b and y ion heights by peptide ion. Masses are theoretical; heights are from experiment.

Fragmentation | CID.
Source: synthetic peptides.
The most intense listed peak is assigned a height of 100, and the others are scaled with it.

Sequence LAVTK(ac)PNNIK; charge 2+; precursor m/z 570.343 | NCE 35
{"mz": 185.13, "int": 7}[b2] {"mz": 260.20, "int": 2}[y2] {"mz": 284.20, "int": 8}[b3] {"mz": 374.24, "int": 2}[y3] {"mz": 378.22, "int": 4}[y6^2]
{"mz": 385.24, "int": 8}[b4] {"mz": 428.75, "int": 22}[y7^2] {"mz": 478.28, "int": 83}[y8^2] {"mz": 488.28, "int": 1}[y4] {"mz": 513.80, "int": 5}[y9^2]
{"mz": 555.35, "int": 42}[b5] {"mz": 585.34, "int": 100}[y5] {"mz": 755.44, "int": 24}[y6] {"mz": 766.45, "int": 1}[b7] {"mz": 856.49, "int": 51}[y7]
{"mz": 880.49, "int": 2}[b8] {"mz": 955.56, "int": 13}[y8] {"mz": 993.57, "int": 5}[b9] {"mz": 1026.59, "int": 1}[y9]

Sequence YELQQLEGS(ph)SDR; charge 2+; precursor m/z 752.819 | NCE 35
{"mz": 290.15, "int": 8}[y2] {"mz": 293.11, "int": 75}[b2] {"mz": 365.62, "int": 3}[y6^2] {"mz": 377.18, "int": 24}[y3] {"mz": 406.20, "int": 42}[b3]
{"mz": 422.17, "int": 5}[y7^2] {"mz": 486.20, "int": 14}[y8^2] {"mz": 534.26, "int": 44}[b4] {"mz": 544.18, "int": 20}[y4] {"mz": 550.22, "int": 16}[y9^2]
{"mz": 601.20, "int": 69}[y5] {"mz": 606.77, "int": 91}[y10^2] {"mz": 662.31, "int": 48}[b5] {"mz": 671.29, "int": 26}[y11^2] {"mz": 730.24, "int": 100}[y6]
{"mz": 775.40, "int": 52}[b6] {"mz": 843.32, "int": 84}[y7] {"mz": 904.44, "int": 69}[b7] {"mz": 961.46, "int": 14}[b8] {"mz": 971.38, "int": 15}[y8]
{"mz": 1099.44, "int": 11}[y9] {"mz": 1128.46, "int": 3}[b9] {"mz": 1212.53, "int": 29}[y10] {"mz": 1215.49, "int": 2}[b10] {"mz": 1330.52, "int": 7}[b11]
{"mz": 1341.57, "int": 2}[y11]

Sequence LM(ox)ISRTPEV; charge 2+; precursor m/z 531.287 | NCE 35
{"mz": 247.13, "int": 1}[y2] {"mz": 261.13, "int": 33}[b2] {"mz": 344.18, "int": 22}[y3] {"mz": 344.68, "int": 3}[y6^2] {"mz": 374.21, "int": 16}[b3]
{"mz": 401.23, "int": 1}[y7^2] {"mz": 408.23, "int": 3}[b7^2] {"mz": 445.23, "int": 10}[y4] {"mz": 461.24, "int": 4}[b4] {"mz": 472.75, "int": 89}[b8^2]
{"mz": 474.74, "int": 16}[y8^2] {"mz": 601.33, "int": 8}[y5] {"mz": 617.34, "int": 11}[b5] {"mz": 688.36, "int": 42}[y6] {"mz": 718.39, "int": 32}[b6]
{"mz": 801.45, "int": 100}[y7] {"mz": 944.49, "int": 3}[b8] {"mz": 948.48, "int": 1}[y8]

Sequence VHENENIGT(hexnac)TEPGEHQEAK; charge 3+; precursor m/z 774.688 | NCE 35
{"mz": 237.13, "int": 10}[b2] {"mz": 238.13, "int": 1}[y4^2] {"mz": 305.14, "int": 1}[b5^2] {"mz": 347.19, "int": 3}[y3] {"mz": 362.16, "int": 3}[b6^2]
{"mz": 366.18, "int": 11}[b3] {"mz": 371.18, "int": 1}[y6^2] {"mz": 418.70, "int": 1}[b7^2] {"mz": 448.22, "int": 88}[y8^2] {"mz": 475.25, "int": 5}[y4]
{"mz": 480.22, "int": 3}[b4] {"mz": 512.74, "int": 2}[y9^2] {"mz": 563.26, "int": 6}[y10^2] {"mz": 599.27, "int": 4}[b9^2] {"mz": 609.26, "int": 6}[b5]
{"mz": 612.31, "int": 12}[y5] {"mz": 649.80, "int": 3}[b10^2] {"mz": 714.32, "int": 2}[b11^2] {"mz": 723.31, "int": 8}[b6] {"mz": 741.35, "int": 14}[y6]
{"mz": 743.84, "int": 21}[y12^2] {"mz": 762.84, "int": 24}[b12^2] {"mz": 798.37, "int": 4}[y7] {"mz": 836.39, "int": 18}[b7] {"mz": 857.40, "int": 4}[y14^2]
{"mz": 893.41, "int": 7}[b8] {"mz": 895.43, "int": 100}[y8] {"mz": 921.92, "int": 4}[y15^2] {"mz": 924.41, "int": 2}[b15^2] {"mz": 978.94, "int": 16}[y16^2]
{"mz": 988.44, "int": 4}[b16^2] {"mz": 1024.47, "int": 15}[y9] {"mz": 1043.46, "int": 43}[y17^2] {"mz": 1052.96, "int": 17}[b17^2] {"mz": 1088.47, "int": 5}[b18^2]
{"mz": 1125.52, "int": 7}[y10] {"mz": 1197.54, "int": 1}[b9] {"mz": 1427.63, "int": 6}[b11] {"mz": 1429.64, "int": 3}[y11]

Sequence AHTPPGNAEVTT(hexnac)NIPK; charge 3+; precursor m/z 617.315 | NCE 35
{"mz": 204.11, "int": 100}[b4^2] {"mz": 209.10, "int": 1}[b2] {"mz": 244.17, "int": 24}[y2] {"mz": 310.15, "int": 3}[b3] {"mz": 357.25, "int": 3}[y3]
{"mz": 373.68, "int": 7}[b8^2] {"mz": 407.20, "int": 1}[b4] {"mz": 438.74, "int": 25}[y6^2] {"mz": 471.29, "int": 3}[y4] {"mz": 487.74, "int": 22}[b10^2]
{"mz": 488.27, "int": 21}[y7^2] {"mz": 538.26, "int": 14}[b11^2] {"mz": 561.28, "int": 1}[b6] {"mz": 588.31, "int": 3}[y9^2] {"mz": 673.84, "int": 12}[y11^2]
{"mz": 675.32, "int": 5}[b7] {"mz": 690.33, "int": 1}[b12^2] {"mz": 746.36, "int": 3}[b8] {"mz": 747.35, "int": 4}[b13^2] {"mz": 770.90, "int": 2}[y13^2]
{"mz": 803.89, "int": 19}[b14^2] {"mz": 821.42, "int": 2}[y14^2] {"mz": 875.40, "int": 7}[b9] {"mz": 876.47, "int": 12}[y6] {"mz": 974.47, "int": 1}[b10]
{"mz": 975.54, "int": 7}[y7] {"mz": 1104.58, "int": 1}[y8]

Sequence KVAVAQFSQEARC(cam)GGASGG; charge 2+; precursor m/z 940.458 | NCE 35
{"mz": 299.21, "int": 3}[b3] {"mz": 348.15, "int": 1}[y5] {"mz": 398.28, "int": 10}[b4] {"mz": 405.17, "int": 2}[y6] {"mz": 469.31, "int": 11}[b5]
{"mz": 480.27, "int": 1}[b9^2] {"mz": 544.79, "int": 3}[b10^2] {"mz": 565.20, "int": 10}[y7] {"mz": 580.31, "int": 8}[b11^2] {"mz": 597.37, "int": 11}[b6]
{"mz": 658.36, "int": 5}[b12^2] {"mz": 706.30, "int": 3}[y14^2] {"mz": 721.30, "int": 51}[y8] {"mz": 738.37, "int": 11}[b13^2] {"mz": 741.82, "int": 2}[y15^2]
{"mz": 744.44, "int": 23}[b7] {"mz": 766.89, "int": 16}[b14^2] {"mz": 792.34, "int": 65}[y9] {"mz": 795.40, "int": 26}[b15^2] {"mz": 826.88, "int": 3}[y17^2]
{"mz": 831.47, "int": 93}[b8] {"mz": 874.43, "int": 56}[b17^2] {"mz": 876.41, "int": 44}[y18^2] {"mz": 902.94, "int": 42}[b18^2] {"mz": 921.38, "int": 36}[y10]
{"mz": 959.53, "int": 9}[b9] {"mz": 1049.44, "int": 27}[y11] {"mz": 1088.57, "int": 32}[b10] {"mz": 1136.47, "int": 100}[y12] {"mz": 1159.61, "int": 29}[b11]
{"mz": 1283.54, "int": 81}[y13] {"mz": 1315.71, "int": 31}[b12] {"mz": 1411.60, "int": 54}[y14] {"mz": 1475.74, "int": 4}[b13] {"mz": 1482.64, "int": 76}[y15]
{"mz": 1532.76, "int": 3}[b14] {"mz": 1581.71, "int": 22}[y16] {"mz": 1589.79, "int": 2}[b15] {"mz": 1652.74, "int": 24}[y17] {"mz": 1751.81, "int": 7}[y18]

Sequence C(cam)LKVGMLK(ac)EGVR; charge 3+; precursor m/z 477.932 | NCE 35
{"mz": 175.12, "int": 4}[y1] {"mz": 201.61, "int": 1}[b3^2] {"mz": 230.63, "int": 1}[y4^2] {"mz": 274.19, "int": 11}[y2] {"mz": 315.68, "int": 20}[y5^2]
{"mz": 331.21, "int": 42}[y3] {"mz": 345.18, "int": 5}[b6^2] {"mz": 372.22, "int": 22}[y6^2] {"mz": 402.22, "int": 21}[b3] {"mz": 437.74, "int": 5}[y7^2]
{"mz": 460.25, "int": 100}[y4] {"mz": 466.26, "int": 10}[y8^2] {"mz": 486.77, "int": 17}[b8^2] {"mz": 501.29, "int": 5}[b4] {"mz": 515.79, "int": 5}[y9^2]
{"mz": 551.29, "int": 22}[b9^2] {"mz": 558.31, "int": 16}[b5] {"mz": 579.80, "int": 31}[b10^2] {"mz": 579.84, "int": 19}[y10^2] {"mz": 629.34, "int": 7}[b11^2]
{"mz": 630.36, "int": 49}[y5] {"mz": 636.38, "int": 8}[y11^2] {"mz": 689.35, "int": 21}[b6] {"mz": 743.44, "int": 8}[y6] {"mz": 802.43, "int": 10}[b7]
{"mz": 972.54, "int": 2}[b8]